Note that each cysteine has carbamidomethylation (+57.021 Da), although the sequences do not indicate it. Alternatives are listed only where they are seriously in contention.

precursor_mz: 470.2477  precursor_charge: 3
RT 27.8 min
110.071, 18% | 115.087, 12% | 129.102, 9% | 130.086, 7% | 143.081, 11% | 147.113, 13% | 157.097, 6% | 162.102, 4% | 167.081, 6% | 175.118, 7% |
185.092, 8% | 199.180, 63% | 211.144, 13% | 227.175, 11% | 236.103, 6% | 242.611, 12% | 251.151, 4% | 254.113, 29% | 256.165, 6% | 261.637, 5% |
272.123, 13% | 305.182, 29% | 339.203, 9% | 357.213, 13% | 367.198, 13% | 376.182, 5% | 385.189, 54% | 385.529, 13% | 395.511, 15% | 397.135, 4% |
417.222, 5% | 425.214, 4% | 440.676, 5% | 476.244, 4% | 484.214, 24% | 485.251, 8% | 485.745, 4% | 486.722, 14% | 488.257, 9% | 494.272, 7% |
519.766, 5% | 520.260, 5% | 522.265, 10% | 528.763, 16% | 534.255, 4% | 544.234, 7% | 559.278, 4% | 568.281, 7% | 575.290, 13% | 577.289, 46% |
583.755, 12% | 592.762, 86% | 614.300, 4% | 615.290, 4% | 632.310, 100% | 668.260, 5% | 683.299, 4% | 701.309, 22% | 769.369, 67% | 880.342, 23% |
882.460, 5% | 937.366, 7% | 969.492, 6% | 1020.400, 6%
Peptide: AAIPSSIHGSANQR
Estimated confidence: 99%
Runners-up: none found
Formula: C58H97N21O20
Intensity explained: 52%
Bond coverage: 11 of 13
Protein match: V-set and transmembrane domain-containing protein 2A (VSTM2A, Q8TAG5)
Species: Homo sapiens
Ions assigned:
immonium H	110.071
a2	115.087
b2	143.081
int. PS-28	157.097
int. PS-18	167.081
y1	175.118
int. PS	185.092
int. IP	211.144
int. IH	251.151
int. PSS-18	254.113
b3	256.165
int. PSS	272.123
y7-18(2+)	376.182
y7(2+)	385.189
y3	417.222
int. SSIH	425.214
y9-18(2+)	476.244
y9(2+)	485.251
y4	488.257
int. PSSIH	522.265
y10(2+)	528.763
y11-18(2+)	568.281
y5	575.290
y11(2+)	577.289
y6-18	614.300
y6-17	615.290
y6	632.310
y7	769.369
y8	882.460
y9	969.492

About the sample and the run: Organism: Homo sapiens. Ions fragmented via HCD.